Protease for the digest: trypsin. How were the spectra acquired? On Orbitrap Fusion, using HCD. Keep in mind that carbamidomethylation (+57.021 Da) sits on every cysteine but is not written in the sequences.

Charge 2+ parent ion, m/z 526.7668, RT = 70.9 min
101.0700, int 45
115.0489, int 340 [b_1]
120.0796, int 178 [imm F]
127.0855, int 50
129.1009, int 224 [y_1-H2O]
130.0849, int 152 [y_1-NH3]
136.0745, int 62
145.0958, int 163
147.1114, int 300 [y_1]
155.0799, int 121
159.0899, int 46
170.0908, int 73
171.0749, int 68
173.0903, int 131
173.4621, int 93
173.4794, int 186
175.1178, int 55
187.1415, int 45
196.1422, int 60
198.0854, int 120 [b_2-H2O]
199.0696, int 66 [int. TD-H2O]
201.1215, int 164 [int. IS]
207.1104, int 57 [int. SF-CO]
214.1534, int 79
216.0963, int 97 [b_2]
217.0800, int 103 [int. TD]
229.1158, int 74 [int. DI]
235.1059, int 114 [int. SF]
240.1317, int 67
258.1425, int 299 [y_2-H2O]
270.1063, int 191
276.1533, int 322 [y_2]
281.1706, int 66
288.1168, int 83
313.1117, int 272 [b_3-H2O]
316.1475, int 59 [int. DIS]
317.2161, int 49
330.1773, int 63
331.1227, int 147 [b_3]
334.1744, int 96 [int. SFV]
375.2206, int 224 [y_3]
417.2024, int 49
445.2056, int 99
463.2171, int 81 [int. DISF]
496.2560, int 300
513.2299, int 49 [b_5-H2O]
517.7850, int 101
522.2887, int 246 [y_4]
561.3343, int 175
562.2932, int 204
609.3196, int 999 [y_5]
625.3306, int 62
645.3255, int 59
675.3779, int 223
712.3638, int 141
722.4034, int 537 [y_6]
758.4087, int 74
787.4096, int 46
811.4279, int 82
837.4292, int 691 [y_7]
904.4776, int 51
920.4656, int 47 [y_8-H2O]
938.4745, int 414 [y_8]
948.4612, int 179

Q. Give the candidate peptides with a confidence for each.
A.
  [Carbamyl]-ATDISFVEK | 85%

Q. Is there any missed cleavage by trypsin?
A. None were missed.